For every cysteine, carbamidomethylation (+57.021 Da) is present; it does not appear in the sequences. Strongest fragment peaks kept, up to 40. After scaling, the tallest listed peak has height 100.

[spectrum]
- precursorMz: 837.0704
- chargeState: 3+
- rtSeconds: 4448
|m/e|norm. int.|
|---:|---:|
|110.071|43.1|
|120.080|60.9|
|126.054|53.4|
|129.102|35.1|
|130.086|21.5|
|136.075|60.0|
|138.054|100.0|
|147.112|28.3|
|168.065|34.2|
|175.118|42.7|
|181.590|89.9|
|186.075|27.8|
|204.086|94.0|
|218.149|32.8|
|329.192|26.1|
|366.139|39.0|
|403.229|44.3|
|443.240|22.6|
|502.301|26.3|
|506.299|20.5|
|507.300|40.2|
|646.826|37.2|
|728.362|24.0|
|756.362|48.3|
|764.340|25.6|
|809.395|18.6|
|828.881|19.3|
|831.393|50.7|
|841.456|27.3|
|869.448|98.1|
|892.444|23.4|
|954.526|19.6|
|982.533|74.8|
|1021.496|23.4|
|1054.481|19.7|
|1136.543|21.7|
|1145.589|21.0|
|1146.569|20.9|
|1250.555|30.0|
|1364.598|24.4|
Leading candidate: TSRPENAIIYNNN[+0.9840]EDFQVGQAK
Estimated probability: 0.45
Other candidates: TSRPENAIIYNN[+0.9840]NEDFQVGQAK (confidence 0.40); TSRPENAIIYN[+0.9840]NNEDFQVGQAK (confidence 0.10)
The doubt is over which residue is modified.
From protein: Transketolase (TKT, P29401)
Protein positions: 472-493
Precursor neutral mass: 2508.189 Da
Assigned peaks (top candidate): 120.080 imm F, 129.102 y1-H2O, 130.086 y1-NH3, 136.075 imm Y, 147.112 y1, 218.149 y2, 403.229 y4, 502.301 y5, 728.362 a7, 756.362 b7, 764.340 y13++, 831.393 prec-NH3+++, 841.456 a8, 869.448 b8, 892.444 y8, 982.533 b9, 1021.496 y9, 1136.543 y10, 1145.589 b10, 1250.555 y11, 1364.598 y12

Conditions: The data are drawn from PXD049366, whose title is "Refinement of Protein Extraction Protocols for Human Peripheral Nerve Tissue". This one is from Homo sapiens. Sample conditions: material: sural nerve tissue, fresh frozen; extract: RIPA buffer then 8 M urea, Bullet Blender; dose: 4700 µg tissue. Protein cleavage by trypsin. Instrument: Orbitrap Eclipse (fragmentation by HCD).